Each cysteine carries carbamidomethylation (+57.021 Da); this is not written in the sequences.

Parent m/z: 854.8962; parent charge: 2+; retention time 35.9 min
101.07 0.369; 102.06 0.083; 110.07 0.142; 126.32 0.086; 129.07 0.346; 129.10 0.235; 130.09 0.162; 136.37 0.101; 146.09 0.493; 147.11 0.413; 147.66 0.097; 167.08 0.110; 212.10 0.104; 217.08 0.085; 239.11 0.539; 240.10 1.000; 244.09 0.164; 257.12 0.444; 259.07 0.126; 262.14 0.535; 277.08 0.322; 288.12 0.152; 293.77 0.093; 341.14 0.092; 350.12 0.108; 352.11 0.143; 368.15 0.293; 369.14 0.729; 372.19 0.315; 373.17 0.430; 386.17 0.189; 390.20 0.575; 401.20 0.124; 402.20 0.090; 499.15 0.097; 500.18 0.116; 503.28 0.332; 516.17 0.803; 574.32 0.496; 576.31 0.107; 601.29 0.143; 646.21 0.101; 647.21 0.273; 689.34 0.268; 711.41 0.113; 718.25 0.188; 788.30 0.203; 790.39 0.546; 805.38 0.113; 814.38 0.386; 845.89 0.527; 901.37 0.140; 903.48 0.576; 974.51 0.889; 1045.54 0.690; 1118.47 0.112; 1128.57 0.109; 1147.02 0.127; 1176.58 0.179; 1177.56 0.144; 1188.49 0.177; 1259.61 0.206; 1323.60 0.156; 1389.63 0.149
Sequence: QQEM[+15.9949]MAALTDAIQDK 0.95
PTMs: oxidation on M4; Elemental formula: C69H117N19O27S2; Error: -1.7 ppm; Share of listed intensity explained: 79%; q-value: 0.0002; Measured neutral mass: 1707.778 Da; Residues the ladder does not order: none
Marked peaks: 101.07 a1, 102.06 immonium E, 129.10 y1-H2O, 130.09 y1-NH3, 147.11 y1, 217.08 internal TD, 239.11 b2-H2O, 240.10 b2-NH3, 244.09 internal QD, 257.12 b2, 259.07 internal EM[+15.9949]-H2O, 262.14 y2, 277.08 internal EM[+15.9949], 288.12 internal TDA, 350.12 internal M[+15.9949]MA, 368.15 b3-H2O, 369.14 b3-NH3, 372.19 y3-H2O, 373.17 y3-NH3, 386.17 b3, 390.20 y3, 401.20 internal ALTD, 503.28 y4, 516.17 b4-NH3, 574.32 y5, 647.21 b5-NH3, 689.34 y6, 718.25 b6-NH3, 788.30 b7-H2O, 790.39 y7, 845.89 prec-H2O^2, 901.37 b8-H2O, 903.48 y8, 974.51 y9, 1045.54 y10, 1118.47 b10-NH3, 1176.58 y11, 1188.49 b11-H2O, 1323.60 y12

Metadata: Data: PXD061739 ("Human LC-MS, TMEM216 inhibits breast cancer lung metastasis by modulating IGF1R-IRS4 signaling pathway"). The material is from Homo sapiens. Digestion enzyme: trypsin. Note that the data were acquired on Q Exactive with HCD fragmentation.